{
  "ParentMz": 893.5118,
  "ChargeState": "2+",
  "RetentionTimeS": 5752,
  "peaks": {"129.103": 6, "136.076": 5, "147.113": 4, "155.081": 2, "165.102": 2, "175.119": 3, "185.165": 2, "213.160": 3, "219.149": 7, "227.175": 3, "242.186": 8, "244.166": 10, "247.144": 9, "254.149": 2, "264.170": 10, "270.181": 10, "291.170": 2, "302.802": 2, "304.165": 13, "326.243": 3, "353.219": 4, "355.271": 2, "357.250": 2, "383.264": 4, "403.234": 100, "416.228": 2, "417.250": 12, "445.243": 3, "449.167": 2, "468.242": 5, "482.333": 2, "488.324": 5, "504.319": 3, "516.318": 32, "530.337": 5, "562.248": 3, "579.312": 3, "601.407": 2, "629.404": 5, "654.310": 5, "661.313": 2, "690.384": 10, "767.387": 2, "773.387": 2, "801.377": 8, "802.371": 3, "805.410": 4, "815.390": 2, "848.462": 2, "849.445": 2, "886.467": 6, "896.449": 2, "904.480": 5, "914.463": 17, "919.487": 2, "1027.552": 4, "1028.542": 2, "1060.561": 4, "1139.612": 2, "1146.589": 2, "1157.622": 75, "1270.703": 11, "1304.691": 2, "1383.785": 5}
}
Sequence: VFK[+27.9949]IIPGVVDGEFLPK
Confidence: probable, 90%
Competing matches: none
Modified residues: formylation on K3; Molecular formula: C87H136N18O22; Error: +0.8 ppm; Explained intensity: 79%; Cleavages seen: 12 of 15; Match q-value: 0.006; From protein: Pyrethroid hydrolase Ces2e (Ces2e, Q8BK48); Organism: Mus musculus; Observed mass: 1785.009 Da; Stretches of unproven order: V1-F2, G7-V8, G11-E12
Assignments:
y1+ +K 147.113
y2+ +P 244.166
y3+ +L 357.250
y4+ +F 504.319
y6+ +GE 690.384
y7+ +D 805.410
y8+ +V 904.480
y10+ +GV 1060.561
y11+ +P 1157.622
y11++ 579.312
y12+ +I 1270.703
y13+ +I 1383.785
b2+ +VF 247.144
b3+ +K[+27.9949] 403.234
b4+ +I 516.318
b5+ +I 629.404
y1-H2O+ 129.103
y8-H2O+ 886.467
y11-H2O+ 1139.612
a2+ 219.149
a4+ 488.324
a5+ 601.407
internal PG 155.081
internal II 227.175
internal K[+27.9949]I-CO 242.186
internal PGV 254.149
internal K[+27.9949]I 270.181
internal FK[+27.9949] 304.165
internal PGVV 353.219
internal K[+27.9949]II 383.264
internal FK[+27.9949]I 417.250
internal DGEF 449.167
internal PGVVD 468.242
internal FK[+27.9949]II 530.337

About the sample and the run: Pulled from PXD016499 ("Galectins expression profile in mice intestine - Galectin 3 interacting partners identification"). Species sampled: Mus musculus. The sample: strain: C57BL/6; material: jejunum enterocytes. enzyme=trypsin. Which fragmentation method? HCD.